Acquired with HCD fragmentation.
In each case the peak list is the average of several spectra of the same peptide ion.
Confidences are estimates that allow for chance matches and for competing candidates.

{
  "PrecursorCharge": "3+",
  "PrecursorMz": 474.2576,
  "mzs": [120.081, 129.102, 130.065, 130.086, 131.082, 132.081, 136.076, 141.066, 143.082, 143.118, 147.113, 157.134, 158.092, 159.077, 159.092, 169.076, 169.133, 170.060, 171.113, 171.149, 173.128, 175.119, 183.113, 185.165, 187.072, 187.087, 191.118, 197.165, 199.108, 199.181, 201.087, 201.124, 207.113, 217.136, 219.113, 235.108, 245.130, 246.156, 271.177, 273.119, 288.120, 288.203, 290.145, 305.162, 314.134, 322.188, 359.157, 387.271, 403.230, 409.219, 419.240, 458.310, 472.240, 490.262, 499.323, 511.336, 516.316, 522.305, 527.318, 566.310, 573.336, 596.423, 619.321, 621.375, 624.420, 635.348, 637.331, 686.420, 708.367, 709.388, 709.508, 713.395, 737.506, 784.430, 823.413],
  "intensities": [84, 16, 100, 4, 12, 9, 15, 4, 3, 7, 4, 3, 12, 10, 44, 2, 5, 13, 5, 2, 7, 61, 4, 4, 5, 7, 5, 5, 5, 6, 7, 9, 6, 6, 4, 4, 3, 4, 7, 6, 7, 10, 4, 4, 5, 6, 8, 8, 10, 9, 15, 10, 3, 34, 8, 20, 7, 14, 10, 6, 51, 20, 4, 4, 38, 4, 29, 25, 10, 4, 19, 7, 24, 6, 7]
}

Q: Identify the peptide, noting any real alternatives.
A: KLDGLWAFSLDR (confidence 99%)

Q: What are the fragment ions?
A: 120.081: F immonium | 158.092: y1-NH3 | 159.092: W immonium | 175.119: y1 | 199.108: b4-NH3++ | 273.119: y2-NH3 | 290.145: y2 | 403.230: y3 | 490.262: y4 | 499.323: a5 | 527.318: b5 | 566.310: b10++ | 619.321: y5-H2O | 637.331: y5 | 708.367: y6 | 713.395: b6 | 784.430: b7

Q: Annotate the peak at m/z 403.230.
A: m/z 403.230 is labelled y3, which refers to the last 3 residues (LDR), charge 1+.